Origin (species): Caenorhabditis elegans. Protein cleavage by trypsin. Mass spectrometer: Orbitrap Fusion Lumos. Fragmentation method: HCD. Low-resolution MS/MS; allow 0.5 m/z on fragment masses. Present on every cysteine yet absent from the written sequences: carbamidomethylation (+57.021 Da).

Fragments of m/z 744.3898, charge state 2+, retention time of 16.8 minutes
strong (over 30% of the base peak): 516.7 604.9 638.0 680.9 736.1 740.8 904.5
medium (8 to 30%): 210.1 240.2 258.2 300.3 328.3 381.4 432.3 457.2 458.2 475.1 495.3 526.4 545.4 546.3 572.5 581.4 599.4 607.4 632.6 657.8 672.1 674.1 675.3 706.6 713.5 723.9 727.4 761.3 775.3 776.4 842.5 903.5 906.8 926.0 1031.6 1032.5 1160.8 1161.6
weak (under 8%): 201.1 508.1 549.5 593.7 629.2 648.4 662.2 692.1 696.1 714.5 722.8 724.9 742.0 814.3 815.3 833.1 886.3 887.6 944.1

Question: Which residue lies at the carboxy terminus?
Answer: K = lysine.

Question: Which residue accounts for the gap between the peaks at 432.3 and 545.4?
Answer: The separation is 113.1, consistent with leucine or isoleucine (L/I) at residue mass 113.1.

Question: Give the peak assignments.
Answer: y3 = 432.3 | y4 = 545.4 | y6 = 775.3 | y7 = 903.5 | y8 = 1031.6 | y8^2 = 516.7 | y9 = 1160.8 | b3 = 328.3 | b4 = 457.2 | b6 = 713.5 | b7 = 814.3 | y2-H2O = 258.2 | a3 = 300.3

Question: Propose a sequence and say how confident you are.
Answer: (+42.01)-GDIEKQTEIREK, 0.99